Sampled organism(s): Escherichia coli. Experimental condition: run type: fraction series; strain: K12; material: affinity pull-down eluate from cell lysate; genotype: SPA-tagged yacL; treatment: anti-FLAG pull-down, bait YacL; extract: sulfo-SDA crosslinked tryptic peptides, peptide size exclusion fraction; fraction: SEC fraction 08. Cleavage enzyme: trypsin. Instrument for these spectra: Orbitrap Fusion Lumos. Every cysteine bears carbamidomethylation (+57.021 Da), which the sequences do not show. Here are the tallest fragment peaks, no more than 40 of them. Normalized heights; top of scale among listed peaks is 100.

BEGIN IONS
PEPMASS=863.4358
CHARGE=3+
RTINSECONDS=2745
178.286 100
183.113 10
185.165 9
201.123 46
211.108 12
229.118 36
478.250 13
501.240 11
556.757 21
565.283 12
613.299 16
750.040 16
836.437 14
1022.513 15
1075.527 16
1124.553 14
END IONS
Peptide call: EVLPPQHNCLHQLWSALSTTEK
Estimated probability: 90%
Modifications: only the fixed ones
Error: +0.1 ppm
Share of listed intensity explained: 45%
Cleavages seen: 6 of 21
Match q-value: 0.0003
Organism: Escherichia coli
Ions assigned:
  201.12 a2
  211.11 b2-H2O
  229.12 b2
  478.25 y4
  565.28 y5
  836.44 y8
  1022.51 y9
  1075.53 y18++